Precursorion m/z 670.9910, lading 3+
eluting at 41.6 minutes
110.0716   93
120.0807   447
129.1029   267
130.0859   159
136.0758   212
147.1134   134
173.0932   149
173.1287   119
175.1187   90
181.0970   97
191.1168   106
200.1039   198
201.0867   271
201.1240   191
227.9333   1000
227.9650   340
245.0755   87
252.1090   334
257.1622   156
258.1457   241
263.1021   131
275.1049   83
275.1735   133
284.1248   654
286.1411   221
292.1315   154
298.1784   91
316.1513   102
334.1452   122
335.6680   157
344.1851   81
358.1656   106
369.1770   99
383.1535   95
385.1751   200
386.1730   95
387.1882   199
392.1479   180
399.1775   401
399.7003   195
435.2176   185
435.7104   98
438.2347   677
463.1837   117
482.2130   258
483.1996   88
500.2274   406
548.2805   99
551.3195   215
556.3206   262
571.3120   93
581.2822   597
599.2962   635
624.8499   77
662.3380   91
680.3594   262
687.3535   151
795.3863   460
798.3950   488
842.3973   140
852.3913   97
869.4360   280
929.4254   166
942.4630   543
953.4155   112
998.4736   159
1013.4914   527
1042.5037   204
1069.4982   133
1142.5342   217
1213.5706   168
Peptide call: NHFTVAQAEAFDEIYQK
Posterior probability: 0.99
Mass error: +1.4 ppm
Share of listed intensity explained: 68%
Cleavages seen: 15 of 16
Residues whose order the peaks leave open: N1-H2
Explained peaks: 438.2347 (y3); 599.2962 (b5); 581.2822 (b5-H2O); 942.4630 (y7); 1013.4914 (y8); 798.3950 (b7); 795.3863 (y6); 120.0807 (imm(F)); 500.2274 (b4); 399.1775 (b3); 252.1090 (b2); 869.4360 (b8); 201.0867 (internal AE); 129.1029 (y1-H2O); 680.3594 (y5); 482.2130 (b4-H2O); 258.1457 (y2-NH3); 1142.5342 (y9); 551.3195 (y4); 136.0758 (imm(Y)); 200.1039 (internal AQ); 399.7003 (b7²⁺); 201.1240 (internal TV); 435.2176 (b8²⁺); 392.1479 (internal FDE); 1213.5706 (y10); 130.0859 (y1-NH3); 998.4736 (b9); 335.6680 (b6²⁺); 257.1622 (y2-H2O); 292.1315 (internal YQ); 173.0932 (internal AE-CO); 147.1134 (y1); 275.1735 (y2); 1069.4982 (b10); 263.1021 (internal FD); 173.1287 (internal TV-CO); 463.1837 (internal EAFD); 852.3913 (b8-NH3); 110.0716 (imm(H)); 662.3380 (y5-H2O); 483.1996 (b4-NH3); 245.0755 (internal DE)

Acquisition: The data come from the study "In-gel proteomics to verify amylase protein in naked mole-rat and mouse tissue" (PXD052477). Organisms in this study: Mus musculus and Heterocephalus glaber. Tissue homogenized in RIPA, SDS-PAGE, gel bands (22-65 kDa) excised, reduced, alkylated, trypsin digested, StageTip cleanup; nanoLC C18 on Orbitrap Exploris 480 with FAIMS (-40/-60 V), DDA top 12. Conditions of this sample: extract: in-gel tryptic digest. For digestion, trypsin was used. Data were collected with HCD fragmentation on Orbitrap Exploris 480.